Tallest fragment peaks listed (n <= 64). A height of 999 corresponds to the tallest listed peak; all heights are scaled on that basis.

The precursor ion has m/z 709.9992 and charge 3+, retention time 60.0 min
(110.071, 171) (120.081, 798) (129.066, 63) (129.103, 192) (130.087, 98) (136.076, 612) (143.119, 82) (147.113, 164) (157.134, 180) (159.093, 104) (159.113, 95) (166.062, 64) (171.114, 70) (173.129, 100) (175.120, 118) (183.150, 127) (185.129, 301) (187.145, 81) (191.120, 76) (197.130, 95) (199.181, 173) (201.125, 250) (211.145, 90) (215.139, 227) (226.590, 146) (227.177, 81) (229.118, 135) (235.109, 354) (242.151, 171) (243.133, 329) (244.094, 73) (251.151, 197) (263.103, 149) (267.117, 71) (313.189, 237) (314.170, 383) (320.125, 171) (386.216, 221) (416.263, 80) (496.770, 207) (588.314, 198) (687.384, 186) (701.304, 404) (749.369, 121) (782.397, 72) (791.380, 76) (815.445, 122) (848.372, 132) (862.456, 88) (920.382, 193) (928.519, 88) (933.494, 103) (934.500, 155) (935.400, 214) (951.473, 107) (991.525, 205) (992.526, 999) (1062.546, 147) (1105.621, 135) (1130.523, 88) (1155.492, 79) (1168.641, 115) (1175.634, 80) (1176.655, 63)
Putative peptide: IDYYATVGDPLC(cam)EYSYAK, weak, 60% / another sequence or form, weak, 40%
Observed mass: 2126.976 Da
Annotated peaks:
129.10,y1-H2O
130.09,y1-NH3
136.08,immonium Y
147.11,y1
201.13,a2
229.12,b2
920.38,y7
1130.52,y9

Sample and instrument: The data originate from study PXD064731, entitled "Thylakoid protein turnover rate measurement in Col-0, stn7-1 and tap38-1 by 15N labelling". The sample was obtained from Arabidopsis thaliana. The study asks how state transitions affect thylakoid protein turnover in Arabidopsis. In vivo 15N labelling was used to measure turnover rates in wild type Col-0 and in stn7-1 and tap38-1 knockout mutants, which are locked in State I and State II respectively. Only two wild-type runs, at labelling time points T0 and T1, are present here. Recorded for this sample: strain: Col-0; genotype: wild type; treatment: 15N metabolic labelling. The proteins underwent trypsin digestion. The instrument was Orbitrap Exploris 240, and the fragmentation method was HCD.